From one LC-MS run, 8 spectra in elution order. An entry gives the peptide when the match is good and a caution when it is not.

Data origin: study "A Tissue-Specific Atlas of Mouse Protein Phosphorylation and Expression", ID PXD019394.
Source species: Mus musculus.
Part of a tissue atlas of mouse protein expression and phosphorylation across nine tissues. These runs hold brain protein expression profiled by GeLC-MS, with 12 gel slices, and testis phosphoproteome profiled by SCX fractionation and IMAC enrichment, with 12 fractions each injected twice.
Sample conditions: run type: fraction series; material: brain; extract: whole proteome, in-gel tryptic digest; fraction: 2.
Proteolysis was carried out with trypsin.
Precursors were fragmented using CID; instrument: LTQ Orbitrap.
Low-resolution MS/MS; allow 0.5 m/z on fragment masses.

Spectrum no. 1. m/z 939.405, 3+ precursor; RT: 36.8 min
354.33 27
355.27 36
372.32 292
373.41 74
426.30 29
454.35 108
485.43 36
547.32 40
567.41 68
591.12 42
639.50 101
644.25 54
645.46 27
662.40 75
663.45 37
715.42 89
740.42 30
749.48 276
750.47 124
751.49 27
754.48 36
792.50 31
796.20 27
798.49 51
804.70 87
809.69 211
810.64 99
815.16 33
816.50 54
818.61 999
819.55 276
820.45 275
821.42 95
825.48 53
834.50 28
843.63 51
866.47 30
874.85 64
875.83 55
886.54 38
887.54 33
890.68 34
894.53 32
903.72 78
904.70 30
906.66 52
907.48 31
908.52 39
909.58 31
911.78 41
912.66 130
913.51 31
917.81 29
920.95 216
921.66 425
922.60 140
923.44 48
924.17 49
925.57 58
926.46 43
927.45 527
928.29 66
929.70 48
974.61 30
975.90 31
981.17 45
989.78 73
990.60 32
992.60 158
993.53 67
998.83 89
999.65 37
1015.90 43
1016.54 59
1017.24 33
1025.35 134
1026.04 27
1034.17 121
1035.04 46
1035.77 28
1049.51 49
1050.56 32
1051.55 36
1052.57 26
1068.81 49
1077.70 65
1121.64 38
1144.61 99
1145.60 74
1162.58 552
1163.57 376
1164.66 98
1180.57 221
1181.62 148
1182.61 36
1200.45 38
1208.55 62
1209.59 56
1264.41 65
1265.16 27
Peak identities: none
Proposed peptides: none found
Precursor neutral mass: 2815.193 Da

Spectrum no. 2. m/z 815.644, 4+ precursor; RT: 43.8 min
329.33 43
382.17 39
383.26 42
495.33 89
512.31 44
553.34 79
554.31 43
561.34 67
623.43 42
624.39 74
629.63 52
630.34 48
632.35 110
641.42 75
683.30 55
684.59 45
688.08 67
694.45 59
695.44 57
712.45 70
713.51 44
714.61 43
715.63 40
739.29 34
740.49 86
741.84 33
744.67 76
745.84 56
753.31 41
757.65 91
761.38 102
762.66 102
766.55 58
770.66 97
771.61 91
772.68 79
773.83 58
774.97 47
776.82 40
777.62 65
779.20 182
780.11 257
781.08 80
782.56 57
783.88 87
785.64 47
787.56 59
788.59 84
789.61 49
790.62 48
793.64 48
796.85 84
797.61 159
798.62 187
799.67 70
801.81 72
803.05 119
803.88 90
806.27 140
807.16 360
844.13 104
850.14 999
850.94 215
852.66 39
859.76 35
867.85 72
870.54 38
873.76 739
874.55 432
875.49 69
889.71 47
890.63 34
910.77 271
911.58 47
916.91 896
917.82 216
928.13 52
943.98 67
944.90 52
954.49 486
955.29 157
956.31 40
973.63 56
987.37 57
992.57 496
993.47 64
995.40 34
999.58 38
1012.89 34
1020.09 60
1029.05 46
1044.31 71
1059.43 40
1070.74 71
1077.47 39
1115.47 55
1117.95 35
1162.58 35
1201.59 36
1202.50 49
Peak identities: none
Proposed peptides: none found
Precursor neutral mass: 3258.547 Da

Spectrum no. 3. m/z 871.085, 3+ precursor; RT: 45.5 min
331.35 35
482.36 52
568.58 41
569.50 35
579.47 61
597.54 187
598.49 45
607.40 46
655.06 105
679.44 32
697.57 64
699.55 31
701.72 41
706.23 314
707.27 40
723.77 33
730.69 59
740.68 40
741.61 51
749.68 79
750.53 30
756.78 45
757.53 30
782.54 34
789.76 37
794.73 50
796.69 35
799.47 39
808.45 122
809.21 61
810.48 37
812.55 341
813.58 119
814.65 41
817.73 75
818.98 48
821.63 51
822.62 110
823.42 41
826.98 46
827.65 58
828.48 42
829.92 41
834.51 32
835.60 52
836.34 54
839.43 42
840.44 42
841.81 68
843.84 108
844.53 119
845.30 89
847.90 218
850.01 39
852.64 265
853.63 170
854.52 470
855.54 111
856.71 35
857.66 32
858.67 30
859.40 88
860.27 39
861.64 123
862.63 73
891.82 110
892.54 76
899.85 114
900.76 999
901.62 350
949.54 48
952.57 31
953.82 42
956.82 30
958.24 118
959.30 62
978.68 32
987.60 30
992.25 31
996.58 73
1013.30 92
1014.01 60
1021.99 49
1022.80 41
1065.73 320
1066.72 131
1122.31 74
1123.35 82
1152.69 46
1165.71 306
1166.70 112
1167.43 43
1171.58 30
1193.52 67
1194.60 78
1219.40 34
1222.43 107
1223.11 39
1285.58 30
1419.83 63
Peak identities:
| m/z | ion |
|---|---|
| 331.35 | y2 +RR |
| 1193.52 | y11 |
| 597.54 | y11(2+) |
| 655.06 | y12(2+) +N(+0.98) |
| 808.45 | y15(2+) +PPL |
| 900.76 | y17(2+) +PS |
| 958.24 | y18(2+) +D |
| 1021.99 | y19(2+) +Q |
| 1065.73 | y20(2+) +S |
| 1165.71 | y22(2+) +SL |
| 1222.43 | y23(2+) +I |
| 482.36 | b5 |
| 812.55 | b8 +SQD |
| 996.58 | b10 +PS |
| 1013.30 | y19-H2O(2+) or y19-NH3(2+) |
| 813.58 | b8 iso1 |
Proposed peptides: {"APISLSQDPSPPLN(+0.98)GSTTSC(+57.02)GPDRR": "90%"}
Share of listed intensity explained: 34%
Precursor neutral mass: 2610.233 Da

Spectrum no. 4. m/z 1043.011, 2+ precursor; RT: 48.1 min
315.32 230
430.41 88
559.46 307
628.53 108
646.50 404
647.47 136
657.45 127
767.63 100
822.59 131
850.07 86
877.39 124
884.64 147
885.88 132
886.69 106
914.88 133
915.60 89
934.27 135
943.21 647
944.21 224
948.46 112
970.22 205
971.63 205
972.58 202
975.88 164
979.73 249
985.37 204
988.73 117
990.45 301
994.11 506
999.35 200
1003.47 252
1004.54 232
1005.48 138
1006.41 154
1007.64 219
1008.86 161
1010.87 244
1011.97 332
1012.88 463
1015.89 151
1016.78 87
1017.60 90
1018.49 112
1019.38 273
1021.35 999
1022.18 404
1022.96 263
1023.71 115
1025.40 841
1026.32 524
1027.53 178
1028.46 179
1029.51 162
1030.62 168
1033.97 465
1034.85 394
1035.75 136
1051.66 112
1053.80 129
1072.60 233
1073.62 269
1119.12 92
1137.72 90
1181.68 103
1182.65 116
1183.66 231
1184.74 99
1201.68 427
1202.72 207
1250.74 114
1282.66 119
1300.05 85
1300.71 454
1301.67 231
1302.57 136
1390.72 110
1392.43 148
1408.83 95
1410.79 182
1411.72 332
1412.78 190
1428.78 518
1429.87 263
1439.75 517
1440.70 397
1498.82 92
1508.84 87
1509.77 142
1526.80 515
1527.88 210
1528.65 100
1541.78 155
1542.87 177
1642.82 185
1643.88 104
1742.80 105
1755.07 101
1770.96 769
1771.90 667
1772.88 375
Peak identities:
| m/z | ion |
|---|---|
| 559.46 | y5 |
| 646.50 | y6 +S |
| 971.63 | y9 +SSE(+21.98) |
| 1072.60 | y10 +T |
| 1201.68 | y11 +E |
| 1300.71 | y12 +V |
| 1428.78 | y13 +Q |
| 1541.78 | y14 +I |
| 1642.82 | y15 +T |
| 1770.96 | y16 +Q |
| 943.21 | y18(2+) +GG |
| 657.45 | b7 |
| 1439.75 | b14 |
| 1526.80 | b15 +S |
| 1282.66 | y12-H2O |
| 1410.79 | y13-H2O |
| 1508.84 | b15-H2O |
| 1509.77 | b15-NH3 |
| 1498.82 | a15 |
| 315.32 | y3 or b4 |
| 884.64 | b9 or y8 |
| 1183.66 | b12-H2O or y11-H2O |
| 1033.97 | parent-H2O(2+) |
| 647.47 | y6 iso1 |
| 1202.72 | y11 iso1 |
| 1301.67 | y12 iso1 |
| 1429.87 | y13 iso1 |
| 1440.70 | b14 iso1 |
| 1527.88 | b15 iso1 |
| 1542.87 | y14 iso1 |
| 1643.88 | y15 iso1 |
| 1771.90 | y16 iso1 |
Proposed peptides: {"VTGGQTIQVETSSESPFPAK, carrying a sodium ion in place of a proton (+21.982 Da) at an undetermined site": "90%"}
Precursor neutral mass: 2084.007 Da

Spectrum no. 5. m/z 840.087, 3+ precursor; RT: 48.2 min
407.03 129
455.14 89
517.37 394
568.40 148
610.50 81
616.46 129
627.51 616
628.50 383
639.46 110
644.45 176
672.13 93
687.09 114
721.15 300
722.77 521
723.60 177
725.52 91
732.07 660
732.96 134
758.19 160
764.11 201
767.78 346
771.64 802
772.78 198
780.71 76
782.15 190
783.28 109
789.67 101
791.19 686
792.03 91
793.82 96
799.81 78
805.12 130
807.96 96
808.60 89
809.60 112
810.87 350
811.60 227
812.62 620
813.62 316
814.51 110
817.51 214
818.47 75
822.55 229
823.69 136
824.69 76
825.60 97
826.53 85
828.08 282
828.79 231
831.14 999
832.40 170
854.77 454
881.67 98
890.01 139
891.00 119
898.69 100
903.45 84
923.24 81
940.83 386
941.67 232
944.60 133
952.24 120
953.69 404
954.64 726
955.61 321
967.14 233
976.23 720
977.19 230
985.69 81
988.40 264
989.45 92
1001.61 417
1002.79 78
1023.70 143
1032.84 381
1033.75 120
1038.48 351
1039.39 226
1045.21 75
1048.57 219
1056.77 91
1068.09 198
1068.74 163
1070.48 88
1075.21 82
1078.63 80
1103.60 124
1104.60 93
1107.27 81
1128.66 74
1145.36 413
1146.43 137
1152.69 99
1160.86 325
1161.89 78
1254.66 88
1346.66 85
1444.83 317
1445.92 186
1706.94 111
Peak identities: none
Proposed peptides: unidentified
Precursor neutral mass: 2517.239 Da

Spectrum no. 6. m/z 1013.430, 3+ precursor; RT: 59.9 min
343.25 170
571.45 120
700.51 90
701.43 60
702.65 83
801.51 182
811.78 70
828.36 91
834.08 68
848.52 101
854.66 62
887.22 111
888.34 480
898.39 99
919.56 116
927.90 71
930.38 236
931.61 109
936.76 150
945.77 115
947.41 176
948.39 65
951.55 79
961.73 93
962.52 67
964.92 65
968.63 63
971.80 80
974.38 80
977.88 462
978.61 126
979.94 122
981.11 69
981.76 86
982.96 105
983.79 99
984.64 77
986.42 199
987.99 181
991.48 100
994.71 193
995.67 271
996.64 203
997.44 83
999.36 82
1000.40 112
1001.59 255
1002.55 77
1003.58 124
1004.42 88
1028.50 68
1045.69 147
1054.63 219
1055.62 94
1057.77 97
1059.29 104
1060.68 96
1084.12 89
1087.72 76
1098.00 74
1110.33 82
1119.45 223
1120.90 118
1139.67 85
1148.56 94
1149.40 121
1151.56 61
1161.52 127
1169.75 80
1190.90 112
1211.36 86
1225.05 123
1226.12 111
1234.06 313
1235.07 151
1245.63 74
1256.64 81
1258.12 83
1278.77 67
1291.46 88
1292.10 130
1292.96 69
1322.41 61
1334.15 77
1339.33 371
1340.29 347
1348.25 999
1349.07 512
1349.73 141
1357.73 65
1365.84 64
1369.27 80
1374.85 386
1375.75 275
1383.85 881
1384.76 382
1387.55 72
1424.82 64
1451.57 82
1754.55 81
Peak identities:
| m/z | ion |
|---|---|
| 343.25 | y3 +APR |
| 571.45 | y5 +DI |
| 700.51 | y6 +E |
| 801.51 | y7 +T |
| 930.38 | y8 +E |
| 1001.59 | y9 +A |
| 1148.56 | y10 +F |
| 1451.57 | y13 +SSE |
| 979.94 | y26(3+) |
| 1339.33 | b12 |
| 945.77 | b17(2+) |
| 1119.45 | b20(2+) +FAE |
| 1292.10 | b23(2+) +TED |
| 1348.25 | b24(2+) +I |
| 1383.85 | b25(2+) +A |
| 1322.41 | b12-NH3 |
| 1002.55 | y9 iso1 |
| 1340.29 | b12 iso1 |
Proposed peptides: {"TDSTHSSN(+0.98)ESEYTFSSEFAETEDIAPR": "40%", "TDSTHSSNESEYTFSSEFAETEDIAPR isolated at M+1": "30%", "none of these": "30%"}
Precursor neutral mass: 3037.268 Da

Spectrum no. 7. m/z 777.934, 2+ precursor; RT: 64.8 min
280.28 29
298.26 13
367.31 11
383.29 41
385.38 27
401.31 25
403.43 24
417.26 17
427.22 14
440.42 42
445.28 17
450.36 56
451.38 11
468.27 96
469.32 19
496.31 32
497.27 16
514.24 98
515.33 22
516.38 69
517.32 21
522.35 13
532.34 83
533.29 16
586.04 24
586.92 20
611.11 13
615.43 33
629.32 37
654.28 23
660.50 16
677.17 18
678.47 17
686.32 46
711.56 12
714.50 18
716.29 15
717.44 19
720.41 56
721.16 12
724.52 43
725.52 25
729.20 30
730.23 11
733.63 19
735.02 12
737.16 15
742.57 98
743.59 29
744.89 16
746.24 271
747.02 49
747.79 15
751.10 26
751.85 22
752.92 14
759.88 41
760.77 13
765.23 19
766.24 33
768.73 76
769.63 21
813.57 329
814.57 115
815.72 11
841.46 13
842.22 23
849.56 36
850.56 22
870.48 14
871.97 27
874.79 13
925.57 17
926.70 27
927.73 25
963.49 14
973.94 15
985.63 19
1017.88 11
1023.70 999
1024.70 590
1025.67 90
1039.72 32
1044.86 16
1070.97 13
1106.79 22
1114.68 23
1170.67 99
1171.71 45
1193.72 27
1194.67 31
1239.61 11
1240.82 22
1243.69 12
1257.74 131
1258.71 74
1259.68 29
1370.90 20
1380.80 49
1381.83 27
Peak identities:
| m/z | ion |
|---|---|
| 403.43 | y3 +LDR |
| 516.38 | y4 +L |
| 615.43 | y5 +V |
| 813.57 | y7 +PT |
| 926.70 | y8 +L |
| 1023.70 | y9 +P |
| 1170.67 | y10 +M(+15.99) |
| 586.04 | y10(2+) |
| 1257.74 | y11 +S |
| 532.34 | b5 |
| 629.32 | b6 +P |
| 742.57 | b7 +L |
| 1039.72 | b10 +PTV |
| 1380.80 | b13 +LLD |
| 1240.82 | y11-NH3 |
| 280.28 | b3-H2O |
| 514.24 | b5-H2O |
| 724.52 | b7-H2O |
| 517.32 | y4 iso1 |
| 533.29 | b5 iso1 |
| 725.52 | b7-H2O iso1 |
| 743.59 | b7 iso1 |
| 814.57 | y7 iso1 |
| 1024.70 | y9 iso1 |
| 1171.71 | y10 iso1 |
| 1258.71 | y11 iso1 |
| 1381.83 | b13 iso1 |
Proposed peptides: {"PSISM(+15.99)PLPTVLLDR": "99%"}
Share of listed intensity explained: 61%
Precursor neutral mass: 1553.853 Da

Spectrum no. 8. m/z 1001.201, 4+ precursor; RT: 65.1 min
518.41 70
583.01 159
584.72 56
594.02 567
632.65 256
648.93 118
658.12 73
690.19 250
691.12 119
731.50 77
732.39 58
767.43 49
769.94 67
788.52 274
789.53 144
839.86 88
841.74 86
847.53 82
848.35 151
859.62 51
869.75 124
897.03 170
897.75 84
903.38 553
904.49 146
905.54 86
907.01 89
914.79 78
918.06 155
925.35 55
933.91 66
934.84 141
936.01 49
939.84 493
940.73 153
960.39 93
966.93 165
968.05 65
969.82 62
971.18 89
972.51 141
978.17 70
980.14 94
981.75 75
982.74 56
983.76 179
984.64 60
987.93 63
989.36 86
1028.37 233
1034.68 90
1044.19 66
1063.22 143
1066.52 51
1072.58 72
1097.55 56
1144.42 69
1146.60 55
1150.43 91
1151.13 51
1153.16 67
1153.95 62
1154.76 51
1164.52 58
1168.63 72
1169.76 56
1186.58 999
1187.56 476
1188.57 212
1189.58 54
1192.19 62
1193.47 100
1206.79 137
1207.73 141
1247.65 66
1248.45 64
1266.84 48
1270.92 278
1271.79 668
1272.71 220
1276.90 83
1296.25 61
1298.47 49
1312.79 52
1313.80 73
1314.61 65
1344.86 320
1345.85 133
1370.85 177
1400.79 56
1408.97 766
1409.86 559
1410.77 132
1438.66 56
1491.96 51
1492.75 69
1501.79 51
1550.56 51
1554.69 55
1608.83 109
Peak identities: none
Proposed peptides: none found
Precursor neutral mass: 4000.775 Da